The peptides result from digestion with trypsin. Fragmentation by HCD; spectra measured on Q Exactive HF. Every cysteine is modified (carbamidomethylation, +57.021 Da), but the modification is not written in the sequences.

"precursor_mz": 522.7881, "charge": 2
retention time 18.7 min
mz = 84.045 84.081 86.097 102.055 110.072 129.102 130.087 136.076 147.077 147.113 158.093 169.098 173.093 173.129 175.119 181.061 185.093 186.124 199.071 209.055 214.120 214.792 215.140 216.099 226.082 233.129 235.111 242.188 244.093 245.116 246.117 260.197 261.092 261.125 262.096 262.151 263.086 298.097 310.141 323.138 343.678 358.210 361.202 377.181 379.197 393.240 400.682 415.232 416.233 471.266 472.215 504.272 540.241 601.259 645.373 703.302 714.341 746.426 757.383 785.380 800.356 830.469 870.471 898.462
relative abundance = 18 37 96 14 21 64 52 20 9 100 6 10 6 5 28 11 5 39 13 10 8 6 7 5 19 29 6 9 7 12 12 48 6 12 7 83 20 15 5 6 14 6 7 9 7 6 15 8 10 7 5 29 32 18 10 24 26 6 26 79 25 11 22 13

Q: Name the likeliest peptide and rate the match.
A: AERDELAIK
How sure: 99%
Could also be: none

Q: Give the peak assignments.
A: 147.113 (y1); 260.197 (y2); 472.215 (b4); 601.259 (b5); 714.341 (b6); 785.380 (b7); 898.462 (b8); 129.102 (y1-H2O); 130.087 (y1-NH3); 242.188 (y2-H2O); 173.093 (a2); 757.383 (a7); 870.471 (a8); 84.045 (imm E-H2O); 84.081 (imm K-NH3); 86.097 (imm L/I); 102.055 (imm E)